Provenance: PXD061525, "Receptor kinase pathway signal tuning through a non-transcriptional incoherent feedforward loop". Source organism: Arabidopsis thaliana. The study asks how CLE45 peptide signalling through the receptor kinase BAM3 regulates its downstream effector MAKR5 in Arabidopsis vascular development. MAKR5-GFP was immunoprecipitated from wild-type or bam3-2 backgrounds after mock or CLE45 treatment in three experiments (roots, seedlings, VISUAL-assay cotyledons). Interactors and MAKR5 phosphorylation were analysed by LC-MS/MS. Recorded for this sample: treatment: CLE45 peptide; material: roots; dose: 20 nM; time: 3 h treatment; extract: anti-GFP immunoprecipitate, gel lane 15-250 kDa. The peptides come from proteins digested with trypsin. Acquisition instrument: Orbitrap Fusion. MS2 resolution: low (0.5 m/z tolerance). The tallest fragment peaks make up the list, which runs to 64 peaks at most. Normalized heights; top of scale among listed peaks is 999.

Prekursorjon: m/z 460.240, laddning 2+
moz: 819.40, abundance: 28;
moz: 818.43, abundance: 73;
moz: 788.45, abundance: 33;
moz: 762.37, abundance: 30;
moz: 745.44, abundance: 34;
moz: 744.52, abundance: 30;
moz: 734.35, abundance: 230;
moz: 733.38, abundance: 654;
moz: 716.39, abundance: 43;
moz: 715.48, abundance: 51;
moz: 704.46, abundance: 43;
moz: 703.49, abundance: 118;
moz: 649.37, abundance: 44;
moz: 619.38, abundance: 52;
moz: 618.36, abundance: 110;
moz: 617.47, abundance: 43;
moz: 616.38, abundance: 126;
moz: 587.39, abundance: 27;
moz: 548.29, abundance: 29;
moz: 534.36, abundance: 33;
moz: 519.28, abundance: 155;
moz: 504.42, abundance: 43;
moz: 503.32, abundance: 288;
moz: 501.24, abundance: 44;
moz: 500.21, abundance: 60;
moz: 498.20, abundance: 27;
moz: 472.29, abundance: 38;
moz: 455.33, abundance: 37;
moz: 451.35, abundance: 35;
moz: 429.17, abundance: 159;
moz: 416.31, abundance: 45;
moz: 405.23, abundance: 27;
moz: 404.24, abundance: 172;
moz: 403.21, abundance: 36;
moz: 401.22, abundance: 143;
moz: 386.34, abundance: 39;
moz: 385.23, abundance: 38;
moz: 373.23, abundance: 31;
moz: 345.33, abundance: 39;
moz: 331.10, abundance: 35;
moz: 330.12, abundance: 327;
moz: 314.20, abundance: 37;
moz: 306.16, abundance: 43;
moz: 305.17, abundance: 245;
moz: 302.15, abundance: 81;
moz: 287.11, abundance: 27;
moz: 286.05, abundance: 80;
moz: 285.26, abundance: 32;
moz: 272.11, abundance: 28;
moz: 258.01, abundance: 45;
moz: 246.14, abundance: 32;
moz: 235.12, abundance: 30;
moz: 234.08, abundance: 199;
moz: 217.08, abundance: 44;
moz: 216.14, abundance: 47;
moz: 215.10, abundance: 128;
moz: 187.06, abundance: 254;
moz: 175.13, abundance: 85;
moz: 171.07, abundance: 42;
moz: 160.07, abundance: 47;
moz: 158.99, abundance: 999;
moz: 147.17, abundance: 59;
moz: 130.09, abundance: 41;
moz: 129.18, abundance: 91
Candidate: SVDVDVASK
Reliability: 99%
Modifications: none | Molecular formula: C38H66N10O16 | Order not shown by the fragments: S1-V2
Fragment annotation: a2 = 158.99, y7 = 733.38, b2 = 187.06, y3 = 305.17, y7 13C = 734.35, y2 = 234.08, y4 = 404.24, y5 = 519.28, b4 = 401.22, y6 = 618.36, y1-H2O = 129.18, b3 = 302.15, y1 = 147.17, y6 13C = 619.38, y4-H2O = 386.34, a4 = 373.23, b5-H2O = 498.20, y4 13C = 405.23